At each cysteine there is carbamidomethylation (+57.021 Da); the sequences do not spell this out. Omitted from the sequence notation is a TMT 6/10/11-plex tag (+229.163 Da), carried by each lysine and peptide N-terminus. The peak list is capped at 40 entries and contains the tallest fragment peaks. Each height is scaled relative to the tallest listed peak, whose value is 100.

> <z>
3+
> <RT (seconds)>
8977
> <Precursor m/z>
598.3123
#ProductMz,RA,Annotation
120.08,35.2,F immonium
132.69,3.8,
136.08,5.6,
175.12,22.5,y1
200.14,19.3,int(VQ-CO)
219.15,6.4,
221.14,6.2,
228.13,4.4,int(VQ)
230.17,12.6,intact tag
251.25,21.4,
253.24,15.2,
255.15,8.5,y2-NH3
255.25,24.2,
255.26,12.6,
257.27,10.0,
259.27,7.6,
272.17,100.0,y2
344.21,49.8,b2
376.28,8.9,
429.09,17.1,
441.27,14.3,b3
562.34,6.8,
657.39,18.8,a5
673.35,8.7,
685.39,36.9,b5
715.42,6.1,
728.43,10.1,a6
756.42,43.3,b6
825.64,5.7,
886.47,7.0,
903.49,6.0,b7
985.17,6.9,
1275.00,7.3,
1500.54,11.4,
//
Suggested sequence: GGPPFAFVQFEDPR - 0.99
PTMs: only the fixed ones | Elemental formula: C82[13C]4H122N19[15N]O22 | Mass error: +0.2 ppm | Bond coverage: 7 of 13 | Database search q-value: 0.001 | Measured neutral mass: 1791.915 Da

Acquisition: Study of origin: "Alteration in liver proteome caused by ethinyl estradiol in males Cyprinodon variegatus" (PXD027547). Taxonomy: Cyprinodon variegatus. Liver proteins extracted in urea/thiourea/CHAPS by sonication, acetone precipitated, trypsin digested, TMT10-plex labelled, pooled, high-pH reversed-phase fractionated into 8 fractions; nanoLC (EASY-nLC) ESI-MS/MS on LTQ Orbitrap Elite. Sample details: run type: fraction series; material: liver; sex: male; TMT mix: 5 ethinyl estradiol 100 ng/L pools and 5 solvent control (DMSO) pools; time: 7 days exposure. The digest was prepared with trypsin. Spectrometer: LTQ Orbitrap Elite.